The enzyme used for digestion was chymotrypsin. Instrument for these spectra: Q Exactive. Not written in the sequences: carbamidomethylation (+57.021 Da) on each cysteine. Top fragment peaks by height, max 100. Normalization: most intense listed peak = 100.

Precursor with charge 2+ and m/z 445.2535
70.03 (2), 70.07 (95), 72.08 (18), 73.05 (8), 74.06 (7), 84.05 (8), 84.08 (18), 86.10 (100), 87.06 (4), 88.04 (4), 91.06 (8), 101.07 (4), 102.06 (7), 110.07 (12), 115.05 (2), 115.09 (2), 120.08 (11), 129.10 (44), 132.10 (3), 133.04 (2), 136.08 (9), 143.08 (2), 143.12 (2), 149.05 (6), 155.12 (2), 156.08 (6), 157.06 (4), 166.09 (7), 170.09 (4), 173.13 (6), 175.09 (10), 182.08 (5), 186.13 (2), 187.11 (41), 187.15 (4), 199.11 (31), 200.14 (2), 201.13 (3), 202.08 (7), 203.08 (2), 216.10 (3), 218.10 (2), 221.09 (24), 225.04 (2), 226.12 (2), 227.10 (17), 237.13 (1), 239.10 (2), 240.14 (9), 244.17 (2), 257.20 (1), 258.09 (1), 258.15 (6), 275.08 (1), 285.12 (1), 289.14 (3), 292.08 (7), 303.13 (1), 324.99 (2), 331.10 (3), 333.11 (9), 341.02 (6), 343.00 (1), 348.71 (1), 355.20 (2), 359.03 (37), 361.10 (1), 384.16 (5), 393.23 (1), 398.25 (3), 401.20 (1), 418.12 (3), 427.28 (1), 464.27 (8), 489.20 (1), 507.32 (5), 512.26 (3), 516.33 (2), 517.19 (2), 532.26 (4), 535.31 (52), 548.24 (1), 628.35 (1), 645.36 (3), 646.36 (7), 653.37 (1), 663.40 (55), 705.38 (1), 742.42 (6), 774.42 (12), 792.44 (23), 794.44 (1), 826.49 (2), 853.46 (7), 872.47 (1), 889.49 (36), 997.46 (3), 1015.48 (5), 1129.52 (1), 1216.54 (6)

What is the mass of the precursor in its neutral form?
First m/z − 1.00728, then × 2: 888.492 Da.

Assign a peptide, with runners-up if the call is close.
PEKAARAF [0.99]

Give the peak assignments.
y1 +F	166.09
y2 +A	237.13
y3 +R	393.23
y4 +A	464.27
y5 +A	535.31
y6 +K	663.40
y7 +E	792.44
b2 +PE	227.10
b3 +K	355.20
b5-H2O++	240.14
a2	199.11
precursor	889.49
int. KAAR	427.28
Imm-P	70.07
Imm-E-H2O	84.05
Imm-K-NH3	84.08
Imm-E	102.06
Imm-F	120.08

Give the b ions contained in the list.
b2 and b3.

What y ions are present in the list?
y1, y2, y3, y4, y5, y6 and y7.

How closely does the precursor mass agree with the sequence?
Calc. m/z 445.2482, error +12.0 ppm.

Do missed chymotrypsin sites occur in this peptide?
There are none.